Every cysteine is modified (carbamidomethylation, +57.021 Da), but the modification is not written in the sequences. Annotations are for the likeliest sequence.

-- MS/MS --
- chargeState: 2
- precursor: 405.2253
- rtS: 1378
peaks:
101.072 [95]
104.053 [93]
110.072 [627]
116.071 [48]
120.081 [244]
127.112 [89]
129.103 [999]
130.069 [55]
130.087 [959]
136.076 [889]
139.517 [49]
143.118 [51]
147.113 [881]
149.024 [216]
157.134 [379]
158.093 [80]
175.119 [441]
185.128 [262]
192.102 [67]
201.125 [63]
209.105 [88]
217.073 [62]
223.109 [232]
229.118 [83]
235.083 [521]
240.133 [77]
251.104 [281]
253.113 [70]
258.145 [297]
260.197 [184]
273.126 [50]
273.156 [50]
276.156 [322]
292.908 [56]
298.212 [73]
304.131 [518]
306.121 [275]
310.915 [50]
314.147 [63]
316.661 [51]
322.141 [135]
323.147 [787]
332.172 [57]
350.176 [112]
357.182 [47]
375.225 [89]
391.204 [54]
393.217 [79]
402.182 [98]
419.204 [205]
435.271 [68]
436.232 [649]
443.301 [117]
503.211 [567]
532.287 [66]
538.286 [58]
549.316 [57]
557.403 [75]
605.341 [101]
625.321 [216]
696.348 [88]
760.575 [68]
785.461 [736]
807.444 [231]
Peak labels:
* 129.10 = y1-H2O
* 130.09 = y1-NH3
* 136.08 = immonium Y
* 147.11 = y1
* 304.13 = internal ASY-H2O
* 157.13 = a2
* 276.16 = y2
* 258.15 = y2-H2O
* 185.13 = b2
* 625.32 = y5
* 322.14 = internal ASY
* 375.23 = y3
* 696.35 = y6
* 538.29 = y4
Best match: IASYVEK
P(correct): 99%
Modifications: none | Molecular formula: C37H60N8O12 | Calculated monoisotopic mass: 808.4331 Da | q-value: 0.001 | Observed mass: 808.436 Da
Looks chimeric with: NHALIIK, 2+, precursor 404.76. Ions: y2 260.20, b3 323.15, b4 436.23, b5 549.32, y5 557.40

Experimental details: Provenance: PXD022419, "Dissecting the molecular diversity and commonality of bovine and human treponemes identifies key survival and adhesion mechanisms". Comparative genomics of bovine digital dermatitis treponemes, human treponemes and a bovine gastrointestinal treponeme, supported by shotgun proteomics of the sequenced strains grown in routine culture. Proteomes were used to confirm expression of genes unique to bovine strains, such as the phosphate utilisation cluster and the mannuronic acid sugar pathway. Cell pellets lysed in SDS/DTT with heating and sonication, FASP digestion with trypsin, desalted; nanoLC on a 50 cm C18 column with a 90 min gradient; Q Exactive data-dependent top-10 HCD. Sample conditions: material: cell pellet. The protease here was trypsin. Measurements were performed with Q Exactive as the instrument.